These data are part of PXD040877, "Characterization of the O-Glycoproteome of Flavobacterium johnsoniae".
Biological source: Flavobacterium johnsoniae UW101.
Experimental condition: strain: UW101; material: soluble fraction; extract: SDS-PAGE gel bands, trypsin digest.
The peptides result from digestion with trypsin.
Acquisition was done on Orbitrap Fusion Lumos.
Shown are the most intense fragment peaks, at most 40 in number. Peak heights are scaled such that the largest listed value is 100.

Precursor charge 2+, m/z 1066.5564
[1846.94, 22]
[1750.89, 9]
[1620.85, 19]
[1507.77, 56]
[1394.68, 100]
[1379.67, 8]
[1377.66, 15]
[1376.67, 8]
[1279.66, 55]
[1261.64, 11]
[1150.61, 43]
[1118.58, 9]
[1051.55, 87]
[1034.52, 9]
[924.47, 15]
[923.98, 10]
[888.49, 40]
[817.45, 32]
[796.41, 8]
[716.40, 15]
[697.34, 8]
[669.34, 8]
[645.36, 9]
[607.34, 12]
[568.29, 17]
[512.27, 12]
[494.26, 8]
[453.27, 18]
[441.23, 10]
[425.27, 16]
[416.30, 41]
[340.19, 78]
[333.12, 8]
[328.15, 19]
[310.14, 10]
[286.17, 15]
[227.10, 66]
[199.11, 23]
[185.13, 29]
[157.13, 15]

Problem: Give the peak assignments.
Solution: 157.13 a2, 185.13 b2, 199.11 internal TP, 227.10 internal PE, 286.17 b3, 310.14 internal TPE-H2O, 328.15 internal TPE, 340.19 internal PEL, 416.30 y3, 441.23 internal TPEL, 453.27 internal PELI, 494.26 b5-H2O, 512.27 b5, 568.29 internal PELID, 607.34 b6-H2O, 645.36 y5, 697.34 internal PELIDE, 716.40 y6, 817.45 y7, 888.49 y8, 923.98 y16++, 924.47 y16++ 13C, 1034.52 y9-NH3, 1051.55 y9, 1150.61 y10, 1261.64 y11-H2O, 1279.66 y11, 1376.67 y12-H2O, 1377.66 y12-NH3, 1394.68 y12, 1507.77 y13, 1620.85 y14, 1846.94 y16

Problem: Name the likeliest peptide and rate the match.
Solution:
#1 IATPELIDEVYATANDRIK [99%]

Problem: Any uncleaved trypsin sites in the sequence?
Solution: 1; cleavage was missed after R17.

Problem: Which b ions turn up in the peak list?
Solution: b2, b3 and b5.